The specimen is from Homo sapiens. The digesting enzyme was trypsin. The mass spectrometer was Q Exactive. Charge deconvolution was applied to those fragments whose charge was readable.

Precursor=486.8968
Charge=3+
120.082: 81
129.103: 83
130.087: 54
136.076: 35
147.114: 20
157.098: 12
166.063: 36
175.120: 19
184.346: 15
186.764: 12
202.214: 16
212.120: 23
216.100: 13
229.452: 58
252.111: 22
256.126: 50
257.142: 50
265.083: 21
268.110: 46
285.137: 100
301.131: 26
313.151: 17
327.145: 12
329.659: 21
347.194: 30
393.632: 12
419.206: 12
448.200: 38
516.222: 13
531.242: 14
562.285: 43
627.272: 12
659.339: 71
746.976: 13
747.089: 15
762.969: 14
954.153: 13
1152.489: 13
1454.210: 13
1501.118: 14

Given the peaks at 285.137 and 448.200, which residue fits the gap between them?
Gap 163.063: tyrosine (Y), residue mass 163.063.

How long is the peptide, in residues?
12 amino acid residues.

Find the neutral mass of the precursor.
Neutral mass: 1457.669 Da; formula: (m/z − 1.00728) × 3.

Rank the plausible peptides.
1. FHYTHNPSQAEK (very high)

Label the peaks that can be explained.
147.11 (y1+), 347.19 (y3+), 562.29 (y5+), 659.34 (y6+), 285.14 (b2+), 448.20 (b3+), 129.10 (y1-H2O+), 130.09 (y1-NH3+), 531.24 (b4-H2O+), 257.14 (a2+), 216.10 (int(SQ)), 252.11 (int(HN)), 301.13 (int(HY)), 313.15 (int(PSQ)), 516.22 (int(YTHN)), 120.08 (immonium F), 136.08 (immonium Y)

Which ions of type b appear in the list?
b2 and b3.

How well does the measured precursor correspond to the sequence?
Error in ppm: -0.1 (calculated m/z 486.8969).